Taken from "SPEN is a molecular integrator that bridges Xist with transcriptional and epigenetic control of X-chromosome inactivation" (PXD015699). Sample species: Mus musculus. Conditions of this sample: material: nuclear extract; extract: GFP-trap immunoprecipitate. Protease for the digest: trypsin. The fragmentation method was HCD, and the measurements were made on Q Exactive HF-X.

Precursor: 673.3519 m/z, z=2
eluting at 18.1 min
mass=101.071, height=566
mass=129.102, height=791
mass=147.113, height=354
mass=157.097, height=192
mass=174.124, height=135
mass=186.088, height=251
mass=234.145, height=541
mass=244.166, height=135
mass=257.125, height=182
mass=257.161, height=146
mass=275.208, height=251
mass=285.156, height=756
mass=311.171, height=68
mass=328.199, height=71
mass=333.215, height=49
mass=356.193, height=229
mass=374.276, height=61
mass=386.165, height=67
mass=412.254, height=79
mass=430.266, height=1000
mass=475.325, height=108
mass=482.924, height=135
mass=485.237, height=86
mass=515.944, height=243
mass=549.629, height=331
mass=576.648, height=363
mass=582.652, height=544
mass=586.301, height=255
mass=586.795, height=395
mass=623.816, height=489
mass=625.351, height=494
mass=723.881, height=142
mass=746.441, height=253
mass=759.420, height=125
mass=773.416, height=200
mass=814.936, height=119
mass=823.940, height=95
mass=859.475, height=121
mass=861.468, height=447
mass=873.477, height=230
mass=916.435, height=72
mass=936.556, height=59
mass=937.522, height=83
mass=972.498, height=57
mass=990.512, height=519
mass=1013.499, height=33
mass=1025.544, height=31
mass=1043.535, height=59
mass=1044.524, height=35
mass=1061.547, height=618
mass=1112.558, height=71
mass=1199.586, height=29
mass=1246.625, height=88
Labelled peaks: y1 (147.113) | y2 (234.145) | y3 (333.215) | y4 (430.266) | y7 (746.441) | y8 (861.468) | y9 (990.512) | y10 (1061.547) | y12 (1246.625) | y12^2 (623.816) | b2 (157.097) | b3 (285.156) | b4 (356.193) | b5 (485.237) | b9 (916.435) | b10 (1013.499) | b11 (1112.558) | b12 (1199.586) | y4-18 (412.254) | y9-18 (972.498) | y10-18 (1043.535) | y10-17 (1044.524) | y11-18^2 (586.301) | y11-17^2 (586.795) | a2 (129.102) | a3 (257.161) | a4 (328.199) | int GQ (186.088) | int GQA (257.125) | int GQAE (386.165) | immonium Q (101.071)
Top hit: VGQAEDSTKPVSK (secure, 99%)
Calculated monoisotopic mass: 1344.6885 Da
Precursor mass error: +0.5 ppm
Cleavages seen: 10 of 12
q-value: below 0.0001
Source protein: Nuclear pore complex protein Nup214 (Nup214, Q80U93)
Organism: Mus musculus
Precursor neutral mass: 1344.689 Da